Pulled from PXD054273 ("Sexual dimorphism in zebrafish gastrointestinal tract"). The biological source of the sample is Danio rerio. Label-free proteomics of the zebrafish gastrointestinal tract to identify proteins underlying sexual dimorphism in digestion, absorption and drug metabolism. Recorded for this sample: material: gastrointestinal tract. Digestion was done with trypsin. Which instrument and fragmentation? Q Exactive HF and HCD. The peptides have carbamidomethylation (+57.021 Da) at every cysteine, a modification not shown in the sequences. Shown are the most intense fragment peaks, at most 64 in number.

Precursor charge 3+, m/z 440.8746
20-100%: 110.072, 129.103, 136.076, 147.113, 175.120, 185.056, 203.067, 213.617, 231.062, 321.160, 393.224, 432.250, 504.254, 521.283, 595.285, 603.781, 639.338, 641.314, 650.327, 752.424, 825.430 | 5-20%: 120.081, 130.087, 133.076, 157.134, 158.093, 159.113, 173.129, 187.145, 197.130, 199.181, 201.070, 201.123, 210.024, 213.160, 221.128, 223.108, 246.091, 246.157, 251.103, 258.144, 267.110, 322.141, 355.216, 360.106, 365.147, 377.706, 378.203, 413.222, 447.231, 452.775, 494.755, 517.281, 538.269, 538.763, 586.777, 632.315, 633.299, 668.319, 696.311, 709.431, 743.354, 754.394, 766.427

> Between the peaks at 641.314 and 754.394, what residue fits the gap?
Gap: 113.080 | Match: leucine or isoleucine (L/I) | Residue mass: 113.084

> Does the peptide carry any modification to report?
No reportable modification.

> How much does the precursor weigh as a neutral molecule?
It is 1319.602 Da, since (m/z − 1.00728) × 3 gives that value.

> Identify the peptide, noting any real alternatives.
MNSYAIHGSGAGR [secure]

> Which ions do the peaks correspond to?
imm. H at 110.072, imm. Y at 136.076, y1-NH3 at 158.093, y1 at 175.120, b2 at 246.091, y7^2 at 321.160, int. SYA at 322.141, int. NSY at 365.147, y8^2 at 377.706, y9^2 at 413.222, y5 at 447.231, y10^2 at 494.755, y6 at 504.254, y11^2 at 538.269, y12-NH3^2 at 586.777, y12^2 at 595.285, y7 at 641.314, y8 at 754.394, y9 at 825.430

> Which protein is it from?
UPF0462 protein C4orf33 homolog (zgc:77739, Q6P2T7), residues 132 to 144.

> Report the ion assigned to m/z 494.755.
Identity of m/z 494.755: y10^2 - the last 10 residues (YAIHGSGAGR), charge 2+.